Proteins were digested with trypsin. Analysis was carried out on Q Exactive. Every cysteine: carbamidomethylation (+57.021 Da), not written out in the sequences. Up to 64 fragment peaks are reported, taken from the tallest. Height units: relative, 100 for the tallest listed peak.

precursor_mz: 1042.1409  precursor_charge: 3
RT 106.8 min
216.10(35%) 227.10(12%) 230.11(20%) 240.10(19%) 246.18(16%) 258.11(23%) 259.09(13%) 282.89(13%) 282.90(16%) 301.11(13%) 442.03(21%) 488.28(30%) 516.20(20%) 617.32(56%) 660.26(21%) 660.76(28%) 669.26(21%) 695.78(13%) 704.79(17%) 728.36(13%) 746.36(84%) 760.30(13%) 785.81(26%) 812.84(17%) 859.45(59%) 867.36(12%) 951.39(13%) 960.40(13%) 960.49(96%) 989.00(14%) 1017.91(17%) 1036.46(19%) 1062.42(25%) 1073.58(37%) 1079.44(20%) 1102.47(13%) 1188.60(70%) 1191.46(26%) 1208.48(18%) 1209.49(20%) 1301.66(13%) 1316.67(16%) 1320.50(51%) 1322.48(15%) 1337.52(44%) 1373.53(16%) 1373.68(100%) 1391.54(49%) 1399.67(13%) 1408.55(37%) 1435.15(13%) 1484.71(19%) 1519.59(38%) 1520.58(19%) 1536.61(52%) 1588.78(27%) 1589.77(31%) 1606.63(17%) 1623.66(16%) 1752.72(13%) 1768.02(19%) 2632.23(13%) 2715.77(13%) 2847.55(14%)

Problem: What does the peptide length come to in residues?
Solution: It contains 26 residues.

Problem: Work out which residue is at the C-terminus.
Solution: Lysine (K)

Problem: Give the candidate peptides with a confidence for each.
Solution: QEFEERMEEEAQSQGQDLTLEENQVK (high, 99%)

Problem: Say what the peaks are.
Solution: 246.18 = y2; 488.28 = y4; 617.32 = y5; 746.36 = y6; 859.45 = y7; 960.49 = y8; 1073.58 = y9; 1188.60 = y10; 1316.67 = y11; 1373.68 = y12; 1588.78 = y14; 258.11 = b2; 1079.44 = b8; 1208.48 = b9; 1337.52 = b10; 669.26 = b10^2; 1408.55 = b11; 704.79 = b11^2; 1536.61 = b12; 1623.66 = b13; 728.36 = y6-H2O; 1484.71 = y13-NH3; 240.10 = b2-H2O; 516.20 = b4-H2O; 1062.42 = b8-NH3; 1191.46 = b9-NH3; 1320.50 = b10-NH3; 660.26 = b10-H2O^2; 660.76 = b10-NH3^2; 1391.54 = b11-NH3; 695.78 = b11-H2O^2; 1519.59 = b12-NH3; 760.30 = b12-NH3^2; 1606.63 = b13-NH3; 867.36 = b14-H2O^2; 1017.91 = b17-NH3^2; 230.11 = a2; 1036.46 = prec-NH3^3; 216.10 = int QS; 259.09 = int EE; 301.11 = int GQD; 1209.49 = b9+i; 1589.77 = y14+i